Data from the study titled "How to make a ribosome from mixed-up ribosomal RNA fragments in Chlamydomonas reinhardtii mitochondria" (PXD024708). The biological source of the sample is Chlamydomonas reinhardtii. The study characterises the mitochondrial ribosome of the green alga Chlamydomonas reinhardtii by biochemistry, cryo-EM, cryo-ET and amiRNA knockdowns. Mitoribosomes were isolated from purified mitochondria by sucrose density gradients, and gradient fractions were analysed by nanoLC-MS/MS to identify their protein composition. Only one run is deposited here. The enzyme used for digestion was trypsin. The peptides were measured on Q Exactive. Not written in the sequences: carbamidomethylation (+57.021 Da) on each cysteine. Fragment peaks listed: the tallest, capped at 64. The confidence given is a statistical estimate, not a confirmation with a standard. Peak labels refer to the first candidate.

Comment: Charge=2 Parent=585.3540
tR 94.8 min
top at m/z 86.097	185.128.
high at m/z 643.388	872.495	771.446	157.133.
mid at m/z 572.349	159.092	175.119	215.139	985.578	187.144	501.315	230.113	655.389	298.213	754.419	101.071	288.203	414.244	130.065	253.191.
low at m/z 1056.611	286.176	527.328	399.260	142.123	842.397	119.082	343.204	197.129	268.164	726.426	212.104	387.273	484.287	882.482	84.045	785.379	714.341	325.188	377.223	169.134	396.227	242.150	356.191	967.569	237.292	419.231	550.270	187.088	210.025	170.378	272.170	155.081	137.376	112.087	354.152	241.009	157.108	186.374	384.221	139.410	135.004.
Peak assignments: 175.12: y1, 288.20: y2, 387.27: y3, 501.32: y4, 572.35: y5, 643.39: y6, 771.45: y7, 872.50: y8, 985.58: y9, 1056.61: y10, 185.13: b2, 298.21: b3, 399.26: b4, 157.11: y1-H2O, 484.29: y4-NH3, 754.42: y7-NH3, 967.57: y9-H2O, 157.13: a2, 187.14: LT-CO internal, 197.13: LT-H2O internal, 212.10: TQ-H2O internal, 215.14: LT internal, 230.11: TQ internal, 268.16: ALT-H2O internal, 286.18: ALT internal, 356.19: AANV internal, 84.05: Q-NH3 immonium, 86.10: L/I immonium, 101.07: Q immonium, 112.09: R-NH3 immonium
Proposed sequence: LALTQAANVLR
Match confidence: 99%
Alternatives: n/a
Mods: none
Monoisotopic mass: 1168.6928 Da
Precursor mass error: +0.5 ppm
Bond coverage: 10 of 10
Protein's organism: Chlamydomonas reinhardtii
Probably co-isolated: RVEAEEAGWAGALAAPR, 3+, precursor 585.30. Ions: 272.17: y2, 414.24: y4, 527.33: y5, 655.39: y7, 714.34: b6, 726.43: y8, 785.38: b7, 842.40: b8